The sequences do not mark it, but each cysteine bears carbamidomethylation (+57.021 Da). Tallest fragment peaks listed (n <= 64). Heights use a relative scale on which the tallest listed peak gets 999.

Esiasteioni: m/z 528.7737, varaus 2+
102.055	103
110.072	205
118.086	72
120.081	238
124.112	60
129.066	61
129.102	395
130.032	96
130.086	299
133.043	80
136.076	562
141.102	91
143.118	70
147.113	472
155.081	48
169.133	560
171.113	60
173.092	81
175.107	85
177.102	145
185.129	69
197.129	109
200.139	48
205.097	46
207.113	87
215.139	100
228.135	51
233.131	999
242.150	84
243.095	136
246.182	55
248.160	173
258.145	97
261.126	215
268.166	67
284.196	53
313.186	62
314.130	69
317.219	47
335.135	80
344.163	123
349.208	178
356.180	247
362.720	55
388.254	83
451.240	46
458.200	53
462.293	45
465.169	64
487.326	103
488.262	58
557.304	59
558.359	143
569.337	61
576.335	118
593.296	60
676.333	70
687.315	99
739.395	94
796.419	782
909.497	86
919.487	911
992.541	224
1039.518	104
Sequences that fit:
#1 M[Oxidation]LGYNLTTK (prob. 0.99)
Chemical formula: C46H77N11O15S | Monoisotopic mass: 1055.5321 Da | Error: +0.7 ppm | Explained intensity: 45% | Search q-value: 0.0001 | From protein: Succinate--CoA ligase [GDP-forming] subunit beta, mitochondrial (suclg2, F1R7X5) | Protein's organism: Danio rerio
Peak labels:
| m/z | ion |
|---|---|
| 147.113 | y1 |
| 248.160 | y2 |
| 349.208 | y3 |
| 462.293 | y4 |
| 576.335 | y5 |
| 739.395 | y6 |
| 796.419 | y7 |
| 909.497 | y8 |
| 261.126 | b2 |
| 129.102 | y1-H2O |
| 130.086 | y1-NH3 |
| 197.129 | b2-CH4SO |
| 233.131 | a2 |
| 335.135 | int(GYN) |
| 136.076 | imm Y |

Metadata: The sample under study is from Danio rerio. 25 larval heads lysed in LYSE buffer with beads and sonication; iST kit (PreOmics) digestion; C18 nano-LC (Ultimate 3000 RSLCnano) on Q Exactive, HCD; MaxQuant label-free quantification. Recorded for this sample: material: larval heads. The protein sample was treated with trypsin for digestion. Acquisition instrument: Q Exactive. Processing: isotope clusters collapsed and converted to charge 1; other peaks left as measured.